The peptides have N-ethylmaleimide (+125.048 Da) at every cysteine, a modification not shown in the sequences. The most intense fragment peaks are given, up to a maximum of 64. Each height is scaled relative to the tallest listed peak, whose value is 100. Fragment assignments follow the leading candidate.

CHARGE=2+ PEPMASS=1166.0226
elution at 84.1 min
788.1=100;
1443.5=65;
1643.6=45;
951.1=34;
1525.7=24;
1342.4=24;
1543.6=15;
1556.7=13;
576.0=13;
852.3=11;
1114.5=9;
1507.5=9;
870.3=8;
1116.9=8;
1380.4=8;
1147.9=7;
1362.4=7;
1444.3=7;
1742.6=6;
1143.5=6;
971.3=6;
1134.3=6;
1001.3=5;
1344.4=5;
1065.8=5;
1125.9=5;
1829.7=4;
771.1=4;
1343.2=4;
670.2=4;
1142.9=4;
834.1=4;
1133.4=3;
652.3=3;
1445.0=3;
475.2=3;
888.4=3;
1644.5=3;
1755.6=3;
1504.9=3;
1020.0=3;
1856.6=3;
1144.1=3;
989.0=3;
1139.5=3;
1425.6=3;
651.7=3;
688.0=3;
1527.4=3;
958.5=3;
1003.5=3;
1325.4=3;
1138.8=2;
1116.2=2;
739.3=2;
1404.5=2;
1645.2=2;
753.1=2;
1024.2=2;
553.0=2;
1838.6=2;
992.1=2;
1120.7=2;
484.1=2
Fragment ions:
475.2: y4
576.0: y5
788.1: y7
951.1: y8
1114.5: y9
1342.4: y10
1443.5: y11
1556.7: y12
1643.6: y13
1742.6: y14
1829.7: y15
1001.3: y17^2
1065.8: y18^2
688.0: b7
888.4: b9
1380.4: b12
1543.6: b13
1755.6: b15
1856.6: b16
1325.4: y10-NH3
1425.6: y11-H2O
484.1: b5-H2O
670.2: b7-H2O
870.3: b9-H2O
971.3: b10-H2O
1362.4: b12-H2O
1525.7: b13-H2O
1838.6: b16-H2O
1343.2: y10+i
1444.3: y11+i
1644.5: y13+i
First choice: SIEGDSVSITCYYPDTSVNR (0.99)
Modified residues: only the fixed ones
Theoretical neutral mass: 2330.0373 Da
Explained intensity: 77%
Backbone bonds with an ion: 13 of 19
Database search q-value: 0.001
Protein's organism: Mus musculus
Neutral mass: 2330.031 Da
Specificity: one end was not made by the enzyme
Order taken from the database: S1-I2, G4-D5, P14-D15, S17-R20

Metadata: Enzyme used for proteolysis: trypsin. Spectra were acquired by CID fragmentation; the instrument was Orbitrap Fusion Lumos. Fragment tolerance: 0.5 m/z.